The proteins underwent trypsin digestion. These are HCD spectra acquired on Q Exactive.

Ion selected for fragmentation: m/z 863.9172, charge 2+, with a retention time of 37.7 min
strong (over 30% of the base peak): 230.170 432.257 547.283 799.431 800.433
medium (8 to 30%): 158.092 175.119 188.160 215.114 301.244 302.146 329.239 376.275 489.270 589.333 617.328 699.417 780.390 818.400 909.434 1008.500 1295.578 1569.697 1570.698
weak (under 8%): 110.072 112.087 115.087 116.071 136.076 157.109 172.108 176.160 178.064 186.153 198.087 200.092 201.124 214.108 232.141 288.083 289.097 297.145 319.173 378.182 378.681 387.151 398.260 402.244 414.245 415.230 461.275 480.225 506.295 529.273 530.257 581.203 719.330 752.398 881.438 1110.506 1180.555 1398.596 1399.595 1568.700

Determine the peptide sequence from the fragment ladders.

A precursor at m/z 863.9172 with charge 2+ means a neutral mass of 1725.820 Da.

y ladder, starting at 19.018 for water plus a proton, read from the C-terminus:
y1 175.119: +156.101 = R
y2 232.141: +57.022 = G
y3 319.173: +87.032 = S
y4 432.257: +113.084 = L/I
y5 547.283: +115.026 = D
y7 719.330: +172.047 = perhaps D + G (order unknown)
y8 818.400: +99.070 = V
y10 1110.506: +292.106 = perhaps E + Y (order unknown)
y12 1398.596: +288.090 = perhaps C(+57.02) + Q (order unknown)
Last y ion to MH+: 328.23 = V with the terminal +229.16

Take a proton (1.007) as the start and read the b series from the N-terminus:
b1 329.239: +328.232 = V with the terminal +229.16
b2 489.270: +160.031 = C(+57.02)
b3 617.328: +128.058 = Q
b4 780.390: +163.062 = Y
b5 909.434: +129.044 = E
b6 1008.500: +99.066 = V
b8 1180.555: +172.055 = perhaps D + G (order unknown)
b9 1295.578: +115.023 = D

So far the sequence reads (tmt)-VC(cam)QYEV(172.055 Da)DLSGR, with masses in place of the unread parts. I and L are not distinguished.

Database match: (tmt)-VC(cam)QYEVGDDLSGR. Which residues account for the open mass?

172.055: GD, 172.048 by calculation
Peptide mass: 1725.819 Da (calculated).

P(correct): 0.99
Marked peaks: y1 at 175.119 | y2 at 232.141 | y3 at 319.173 | y4 at 432.257 | y5 at 547.283 | y7 at 719.330 | y8 at 818.400 | y10 at 1110.506 | y12 at 1398.596 | b1 at 329.239 | b2 at 489.270 | b3 at 617.328 | b4 at 780.390 | b5 at 909.434 | b6 at 1008.500 | b8 at 1180.555 | b9 at 1295.578 | y1-H2O at 157.109 | y1-NH3 at 158.092 | y2-NH3 at 215.114 | y3-NH3 at 302.146 | y4-H2O at 414.245 | y4-NH3 at 415.230 | y5-H2O at 529.273 | y5-NH3 at 530.257 | a1 at 301.244 | a2 at 461.275 | a3 at 589.333 | a4 at 752.398 | a5 at 881.438 | internal LS at 201.124 | internal GDD at 288.083 | internal C(cam)Q at 289.097 | internal VGDD at 387.151 | internal C(cam)QYE at 581.203 | R-NH3 immonium at 112.087 | Y immonium at 136.076 | whole tag at 230.170 | y12+i at 1399.595